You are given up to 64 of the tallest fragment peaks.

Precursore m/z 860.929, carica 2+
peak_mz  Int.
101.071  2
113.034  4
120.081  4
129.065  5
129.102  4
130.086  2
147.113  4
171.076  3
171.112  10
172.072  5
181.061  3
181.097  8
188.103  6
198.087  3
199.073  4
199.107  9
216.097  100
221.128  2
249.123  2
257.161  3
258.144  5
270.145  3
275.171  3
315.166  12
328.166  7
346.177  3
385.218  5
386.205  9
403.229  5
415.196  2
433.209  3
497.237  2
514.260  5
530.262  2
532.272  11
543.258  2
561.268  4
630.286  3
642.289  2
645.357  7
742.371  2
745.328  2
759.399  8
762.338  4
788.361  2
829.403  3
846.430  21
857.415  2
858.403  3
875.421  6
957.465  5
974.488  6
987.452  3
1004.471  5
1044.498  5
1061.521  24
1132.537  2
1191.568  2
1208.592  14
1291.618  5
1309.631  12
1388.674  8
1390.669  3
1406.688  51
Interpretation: TNVPTFSQSNLEQQK, probability 99%
PTMs: none | Observed mass: 1719.843 Da
Annotation: y1 +K 147.113, y2 +Q 275.171, y3 +Q 403.229, y4 +E 532.272, y5 +L 645.357, y6 +N 759.399, y7 +S 846.430, y8 +Q 974.488, y9 +S 1061.521, y10 +F 1208.592, y11 +T 1309.631, y12 +P 1406.688, b2 +TN 216.097, b3 +V 315.166, b8 875.421, y1-18 129.102, y1-17 130.086, y2-18 257.161, y2-17 258.144, y3-18 385.218, y3-17 386.205, y4-18 514.260, y6-17 742.371, y7-17 829.403, y8-17 957.465, y9-17 1044.498, y10-17 1191.568, y11-18 1291.618, y12-18 1388.674, b2-18 198.087, b2-17 199.073, b8-18 857.415, b8-17 858.403, a2 188.103, internal PT-28 171.112, internal PT-18 181.097, internal PT 199.107, internal TF-28 221.128, internal TF 249.123, internal PTF-18 328.166, internal PTF 346.177, internal PTFS 433.209, internal PTFSQ 561.268, Imm-Q 101.071, Imm-F 120.081

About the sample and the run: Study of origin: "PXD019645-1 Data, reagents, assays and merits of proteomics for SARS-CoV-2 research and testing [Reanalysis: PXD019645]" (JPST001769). The digesting enzyme was trypsin. The peptides were measured on Orbitrap Fusion Lumos.